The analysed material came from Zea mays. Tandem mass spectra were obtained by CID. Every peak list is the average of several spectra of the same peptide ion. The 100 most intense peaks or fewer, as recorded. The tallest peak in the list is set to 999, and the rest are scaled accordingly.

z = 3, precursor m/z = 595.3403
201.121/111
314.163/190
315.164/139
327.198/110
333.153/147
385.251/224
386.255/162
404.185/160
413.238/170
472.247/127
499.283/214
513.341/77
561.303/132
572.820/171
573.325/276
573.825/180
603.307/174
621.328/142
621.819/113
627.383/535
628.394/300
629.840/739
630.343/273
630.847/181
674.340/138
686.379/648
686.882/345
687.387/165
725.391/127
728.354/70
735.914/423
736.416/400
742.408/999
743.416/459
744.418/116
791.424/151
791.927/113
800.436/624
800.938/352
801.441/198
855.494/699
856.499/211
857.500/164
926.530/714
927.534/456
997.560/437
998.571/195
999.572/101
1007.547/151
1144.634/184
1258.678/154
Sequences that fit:
1. ALEVLNFAALN[+0.9840]NKPIR, probability 0.80
2. ALEVLNFAALNN[+0.9840]KPIR, probability 0.15
The doubt is over which residue is modified.
Marked peaks, taking the likeliest candidate: 385.251 is y3, 513.341 is y4, 627.383 is y5, 742.408 is y6, 855.494 is y7, 926.530 is y8, 997.560 is y9, 499.283 is y9²⁺, 1144.634 is y10, 572.820 is y10²⁺, 1258.678 is y11, 629.840 is y11²⁺, 686.379 is y12²⁺, 735.914 is y13²⁺, 800.436 is y14²⁺, 314.163 is b3, 413.238 is b4, 725.391 is y6-NH3, 621.328 is y11-NH3²⁺, 791.424 is y14-H2O²⁺, 327.198 is internal-VLN, 333.153 is internal-NFA, 404.185 is internal-NFAA, 621.819 is y11-NH3²⁺ 13C, 628.394 is y5 13C, 630.343 is y11²⁺ 13C, 630.847 is y11²⁺ 13C2, 686.882 is y12²⁺ 13C, 687.387 is y12²⁺ 13C2, 736.416 is y13²⁺ 13C, 743.416 is y6 13C, 744.418 is y6 13C2, 791.927 is y14-H2O²⁺ 13C, 800.938 is y14²⁺ 13C, 801.441 is y14²⁺ 13C2, 856.499 is y7 13C, 857.500 is y7 13C2, 927.534 is y8 13C, 998.571 is y9 13C, 999.572 is y9 13C2